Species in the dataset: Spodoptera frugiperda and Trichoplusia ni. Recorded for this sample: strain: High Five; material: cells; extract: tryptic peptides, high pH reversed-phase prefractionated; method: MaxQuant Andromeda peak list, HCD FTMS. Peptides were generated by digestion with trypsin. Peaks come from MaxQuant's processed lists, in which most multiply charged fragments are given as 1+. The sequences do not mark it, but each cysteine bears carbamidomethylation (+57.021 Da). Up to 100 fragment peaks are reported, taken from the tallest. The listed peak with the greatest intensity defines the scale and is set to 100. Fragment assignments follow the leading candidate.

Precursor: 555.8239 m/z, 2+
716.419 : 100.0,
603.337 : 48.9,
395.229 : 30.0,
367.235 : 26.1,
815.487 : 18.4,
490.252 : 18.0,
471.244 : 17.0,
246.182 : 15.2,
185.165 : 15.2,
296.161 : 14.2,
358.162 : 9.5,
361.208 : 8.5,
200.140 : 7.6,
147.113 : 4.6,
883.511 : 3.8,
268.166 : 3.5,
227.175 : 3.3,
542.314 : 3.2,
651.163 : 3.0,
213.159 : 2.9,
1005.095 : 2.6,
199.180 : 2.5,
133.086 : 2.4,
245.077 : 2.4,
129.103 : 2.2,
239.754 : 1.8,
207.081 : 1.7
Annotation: 129.103 y1-H2O; 147.113 y1; 185.165 LV-CO internal; 199.180 LL-CO internal; 213.159 LV internal; 227.175 LL internal; 245.077 ED internal; 246.182 y2; 268.166 a3; 296.161 b3; 358.162 LED internal; 361.208 y3; 367.235 a4; 395.229 b4; 471.244 LLED internal; 490.252 y4; 603.337 y5; 716.419 y6; 815.487 y7
ID: [Gln->pyro-Glu]-QALVLLEDVK
Estimated confidence: 99%
Other contenders: n/a
Calculated mass: 1109.6332 Da; Share of listed intensity explained: 93%; Bonds covered: 7 of 9; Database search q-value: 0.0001; Protein: SFRICE_001244 (LOC118271247, A0A2H1V8B2); Taxon: Spodoptera frugiperda; Precursor neutral mass: 1109.633 Da; Order taken from the database: Q1-L3